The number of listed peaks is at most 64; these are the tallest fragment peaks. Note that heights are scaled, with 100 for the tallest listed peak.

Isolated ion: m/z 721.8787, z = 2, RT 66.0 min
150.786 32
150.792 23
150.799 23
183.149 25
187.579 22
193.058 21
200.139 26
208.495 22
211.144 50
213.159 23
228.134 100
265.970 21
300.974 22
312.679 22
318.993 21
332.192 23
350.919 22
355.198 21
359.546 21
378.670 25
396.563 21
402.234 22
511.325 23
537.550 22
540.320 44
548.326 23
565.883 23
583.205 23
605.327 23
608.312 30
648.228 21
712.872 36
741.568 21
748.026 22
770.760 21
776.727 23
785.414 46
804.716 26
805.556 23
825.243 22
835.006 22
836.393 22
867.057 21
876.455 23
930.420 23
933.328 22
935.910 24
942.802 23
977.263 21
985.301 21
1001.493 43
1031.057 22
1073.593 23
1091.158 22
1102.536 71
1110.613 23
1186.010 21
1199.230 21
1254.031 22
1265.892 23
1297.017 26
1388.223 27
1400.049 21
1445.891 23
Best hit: INLTDTPDQIANK (90%)
Mods: none | Formula: C61H103N17O23 | Theoretical neutral mass: 1441.7413 Da | Intensity explained: 22% | Bonds covered: 5 of 12 | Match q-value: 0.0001 | Observed mass: 1441.743 Da | Order taken from the database: I1-N2, D5-T6, P7-I10, A11-K13
Matched peaks:
150.786 32 n/a
150.792 23 n/a
150.799 23 n/a
183.149 25 n/a
187.579 22 n/a
193.058 21 n/a
200.139 26 a2
208.495 22 n/a
211.144 50 n/a
213.159 23 n/a
228.134 100 b2
265.970 21 n/a
300.974 22 n/a
312.679 22 n/a
318.993 21 n/a
332.192 23 y3
350.919 22 n/a
355.198 21 n/a
359.546 21 n/a
378.670 25 n/a
396.563 21 n/a
402.234 22 n/a
511.325 23 n/a
537.550 22 n/a
540.320 44 n/a
548.326 23 n/a
565.883 23 n/a
583.205 23 n/a
605.327 23 n/a
608.312 30 y11^2
648.228 21 n/a
712.872 36 precursor-H2O^2
741.568 21 n/a
748.026 22 n/a
770.760 21 n/a
776.727 23 n/a
785.414 46 y7
804.716 26 n/a
805.556 23 n/a
825.243 22 n/a
835.006 22 n/a
836.393 22 n/a
867.057 21 n/a
876.455 23 n/a
930.420 23 n/a
933.328 22 n/a
935.910 24 n/a
942.802 23 n/a
977.263 21 n/a
985.301 21 n/a
1001.493 43 y9
1031.057 22 n/a
1073.593 23 n/a
1091.158 22 n/a
1102.536 71 y10
1110.613 23 n/a
1186.010 21 n/a
1199.230 21 n/a
1254.031 22 n/a
1265.892 23 n/a
1297.017 26 n/a
1388.223 27 n/a
1400.049 21 n/a
1445.891 23 n/a

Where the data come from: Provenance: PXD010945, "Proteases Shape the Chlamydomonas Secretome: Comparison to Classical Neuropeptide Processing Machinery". The sample comes from Chlamydomonas reinhardtii. The sample: material: soluble secretome of mating gametes; extract: SDS-PAGE gel slice, tryptic digest. Proteins were cut into peptides with trypsin. Acquisition was done on Orbitrap Fusion.